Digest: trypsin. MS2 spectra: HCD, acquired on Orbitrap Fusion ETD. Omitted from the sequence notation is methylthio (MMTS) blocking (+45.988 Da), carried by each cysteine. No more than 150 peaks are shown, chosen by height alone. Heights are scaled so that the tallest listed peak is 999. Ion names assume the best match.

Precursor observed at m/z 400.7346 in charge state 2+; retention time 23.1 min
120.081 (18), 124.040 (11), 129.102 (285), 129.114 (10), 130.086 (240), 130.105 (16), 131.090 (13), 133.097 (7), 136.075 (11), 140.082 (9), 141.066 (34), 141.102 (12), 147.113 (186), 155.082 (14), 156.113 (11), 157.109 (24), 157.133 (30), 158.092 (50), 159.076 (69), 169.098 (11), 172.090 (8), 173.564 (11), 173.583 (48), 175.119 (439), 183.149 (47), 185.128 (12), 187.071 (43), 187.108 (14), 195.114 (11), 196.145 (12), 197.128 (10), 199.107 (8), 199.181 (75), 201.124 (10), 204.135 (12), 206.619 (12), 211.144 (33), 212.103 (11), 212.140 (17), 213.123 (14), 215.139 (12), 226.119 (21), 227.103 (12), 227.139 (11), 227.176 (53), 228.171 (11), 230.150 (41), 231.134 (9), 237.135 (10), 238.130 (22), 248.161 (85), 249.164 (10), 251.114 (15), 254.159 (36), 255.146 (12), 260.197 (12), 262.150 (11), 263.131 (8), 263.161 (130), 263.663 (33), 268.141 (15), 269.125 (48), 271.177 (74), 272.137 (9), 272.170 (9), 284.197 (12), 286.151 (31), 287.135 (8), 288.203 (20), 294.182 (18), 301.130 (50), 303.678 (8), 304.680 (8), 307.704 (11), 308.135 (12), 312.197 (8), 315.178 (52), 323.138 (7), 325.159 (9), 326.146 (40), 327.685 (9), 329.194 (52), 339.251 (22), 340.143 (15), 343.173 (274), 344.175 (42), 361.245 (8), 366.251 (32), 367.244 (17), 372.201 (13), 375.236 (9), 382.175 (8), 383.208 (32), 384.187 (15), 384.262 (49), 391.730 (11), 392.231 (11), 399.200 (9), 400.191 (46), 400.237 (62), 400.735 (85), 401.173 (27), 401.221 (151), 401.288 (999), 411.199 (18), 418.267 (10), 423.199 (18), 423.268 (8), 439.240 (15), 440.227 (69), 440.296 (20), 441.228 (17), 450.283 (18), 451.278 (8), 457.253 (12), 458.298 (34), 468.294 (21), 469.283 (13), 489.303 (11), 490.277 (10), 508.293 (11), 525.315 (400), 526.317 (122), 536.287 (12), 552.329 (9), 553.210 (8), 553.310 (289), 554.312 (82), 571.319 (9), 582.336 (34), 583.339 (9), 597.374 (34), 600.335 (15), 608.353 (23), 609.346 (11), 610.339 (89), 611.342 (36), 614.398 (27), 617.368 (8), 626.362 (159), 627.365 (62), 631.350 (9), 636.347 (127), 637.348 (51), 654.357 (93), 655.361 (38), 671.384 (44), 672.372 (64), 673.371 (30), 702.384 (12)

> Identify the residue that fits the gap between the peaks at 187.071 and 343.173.
The separation is 156.102, consistent with arginine (R) at residue mass 156.101.

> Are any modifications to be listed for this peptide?
No.

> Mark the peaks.
ion	m/z
y1	147.113
y2	248.161
y3	361.245
y4	458.298
y5	614.398
y5 2+	307.704
b2	187.071
b3	343.173
b4	440.227
b5	553.310
b6	654.357
b6 2+	327.685
y1-H2O	129.102
y1-NH3	130.086
y2-H2O	230.150
y2-NH3	231.134
y5-NH3	597.374
b3-H2O	325.159
b3-NH3	326.146
b4-NH3	423.199
b4-NH3 2+	212.103
b5-NH3	536.287
b6-H2O	636.347
a2	159.076
a3	315.178
a5	525.315
a6	626.362
precursor-H2O 2+	391.730
precursor 2+	400.735
RPL internal	367.244
RPLT internal	468.294
imm R	129.114
y1-H2O 13C	130.105
y1-NH3 13C	131.090
y2 13C	249.164
b3 13C	344.175
precursor-H2O 2+ 13C	392.231
b4 13C	441.228
a5 13C	526.317
b5 13C	554.312
a6 13C	627.365
b6-H2O 13C	637.348
b6 13C	655.361

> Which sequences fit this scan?
GERPLTK
Confidence: fairly high
Other contenders: none close